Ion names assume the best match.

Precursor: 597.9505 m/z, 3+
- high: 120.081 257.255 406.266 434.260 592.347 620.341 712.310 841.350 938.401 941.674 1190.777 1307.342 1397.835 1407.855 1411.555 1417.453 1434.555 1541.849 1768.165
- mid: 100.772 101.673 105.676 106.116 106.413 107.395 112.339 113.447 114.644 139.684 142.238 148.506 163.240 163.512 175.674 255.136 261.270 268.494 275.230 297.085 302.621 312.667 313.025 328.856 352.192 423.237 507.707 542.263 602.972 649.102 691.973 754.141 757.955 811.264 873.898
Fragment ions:
F immonium	120.081
y7	938.401
b3	620.341
b2	434.260
y5	712.310
a3	592.347
y6	841.350
a2	406.266
y3	423.237
Best candidate: [TMT6plex]-GFWFSPEC[Carbamidomethyl]EFTR, probability 99%
PTMs: a TMT 6/10/11-plex tag on the N-terminus and carbamidomethylation on C8 | Chemical formula: C81[13C]4H115N18[15N]O22S | Calculated monoisotopic mass: 1790.8289 Da | Precursor mass error: +0.4 ppm | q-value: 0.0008 | Residues the ladder does not order: G1-F2, F4-S5, C8-E9, F10-R12

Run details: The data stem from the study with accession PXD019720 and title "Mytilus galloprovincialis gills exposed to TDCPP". The biological source of the sample is Mytilus galloprovincialis. Sample conditions: run type: fraction series; material: gills; mixed conditions: control, solvent control (acetone) and TDCPP 10 µg/L at 7 and 28 days; extract: high pH reversed-phase peptide fraction; fraction: fraction 6. Proteins were cut into peptides with trypsin. MS used: LTQ Orbitrap Elite.